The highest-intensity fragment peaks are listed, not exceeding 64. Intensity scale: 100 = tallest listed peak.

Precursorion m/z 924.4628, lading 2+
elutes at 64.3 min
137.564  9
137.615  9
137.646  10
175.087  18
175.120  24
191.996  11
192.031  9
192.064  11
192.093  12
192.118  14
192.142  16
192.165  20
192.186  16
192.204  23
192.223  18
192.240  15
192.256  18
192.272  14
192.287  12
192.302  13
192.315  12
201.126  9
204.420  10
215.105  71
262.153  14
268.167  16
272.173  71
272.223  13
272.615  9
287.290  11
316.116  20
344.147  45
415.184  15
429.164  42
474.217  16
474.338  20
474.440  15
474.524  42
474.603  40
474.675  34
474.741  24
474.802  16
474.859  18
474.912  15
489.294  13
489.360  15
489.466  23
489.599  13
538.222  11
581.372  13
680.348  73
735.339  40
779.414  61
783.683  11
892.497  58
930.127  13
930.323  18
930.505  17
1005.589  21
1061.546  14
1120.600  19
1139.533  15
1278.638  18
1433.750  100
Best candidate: VDEAPSEDLLVAM(diox)ALSR
Confidence: 0.85
Other contenders: something else, probability 0.15
PTMs: dioxidation on M13; Molecular formula: C77H130N20O30S; Calculated monoisotopic mass: 1846.8982 Da; Mass error: +6.9 ppm; Bond coverage: 10 of 16; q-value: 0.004; Precursor neutral mass: 1846.911 Da
Fragment annotation: y1 = 175.12, b2 = 215.11, y2 = 262.15, DEA internal = 316.12, b3 = 344.15, b4 = 415.18, PSED internal = 429.16, y6 = 680.35, y7 = 779.41, y8 = 892.50, y9 = 1005.59, y10 = 1120.60, y13 = 1433.75

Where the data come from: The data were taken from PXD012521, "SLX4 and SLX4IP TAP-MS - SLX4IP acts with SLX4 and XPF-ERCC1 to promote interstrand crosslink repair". Organism: Homo sapiens. The sample: strain: HEK293T; material: cells; treatment: untreated; extract: tandem affinity purification (streptavidin and S-protein beads). Proteins were proteolysed with trypsin. Acquisition details: instrument Q Exactive, fragmentation HCD.